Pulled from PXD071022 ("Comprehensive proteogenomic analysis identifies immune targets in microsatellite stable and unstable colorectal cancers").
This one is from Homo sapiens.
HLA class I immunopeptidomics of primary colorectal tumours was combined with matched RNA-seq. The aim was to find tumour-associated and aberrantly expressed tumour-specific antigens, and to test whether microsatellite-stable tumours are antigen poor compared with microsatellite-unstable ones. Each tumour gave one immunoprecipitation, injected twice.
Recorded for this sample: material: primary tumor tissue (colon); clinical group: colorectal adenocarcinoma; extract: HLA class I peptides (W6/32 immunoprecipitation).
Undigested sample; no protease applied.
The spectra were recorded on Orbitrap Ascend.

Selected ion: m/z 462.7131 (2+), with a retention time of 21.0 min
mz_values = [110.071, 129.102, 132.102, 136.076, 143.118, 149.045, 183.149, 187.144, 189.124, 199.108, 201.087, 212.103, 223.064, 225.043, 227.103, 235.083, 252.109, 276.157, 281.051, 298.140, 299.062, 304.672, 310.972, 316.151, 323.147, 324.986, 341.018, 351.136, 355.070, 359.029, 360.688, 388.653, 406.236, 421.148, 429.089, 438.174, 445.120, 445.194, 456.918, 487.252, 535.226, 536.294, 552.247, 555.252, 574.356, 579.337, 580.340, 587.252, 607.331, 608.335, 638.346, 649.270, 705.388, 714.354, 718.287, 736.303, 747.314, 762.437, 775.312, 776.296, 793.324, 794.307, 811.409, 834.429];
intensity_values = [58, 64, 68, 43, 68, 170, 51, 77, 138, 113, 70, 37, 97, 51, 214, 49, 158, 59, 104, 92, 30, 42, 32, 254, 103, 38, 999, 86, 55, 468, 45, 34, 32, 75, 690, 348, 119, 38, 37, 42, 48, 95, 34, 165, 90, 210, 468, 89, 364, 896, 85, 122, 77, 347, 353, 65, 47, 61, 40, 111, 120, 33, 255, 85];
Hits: {"NHADPNSGL": 0.99}
PTMs: none; Formula: C37H57N13O15; Error: +2.1 ppm; Protein: E3 ubiquitin-protein ligase UBR4 (UBR4, Q5T4S7); Residues: 1364-1372; Organism: Homo sapiens
Assignments: 718.287: b7-H2O | 438.174: b4 | 252.109: b2 | 189.124: y2 | 649.270: b6 | 793.324: b8 | 776.296: b8-NH3 | 323.147: b3 | 421.148: b4-NH3 | 132.102: y1 | 736.303: b7 | 276.157: y3 | 110.071: imm(H) | 235.083: b2-NH3 | 535.226: b5 | 487.252: y5 | 775.312: b8-H2O | 388.653: b8-NH3++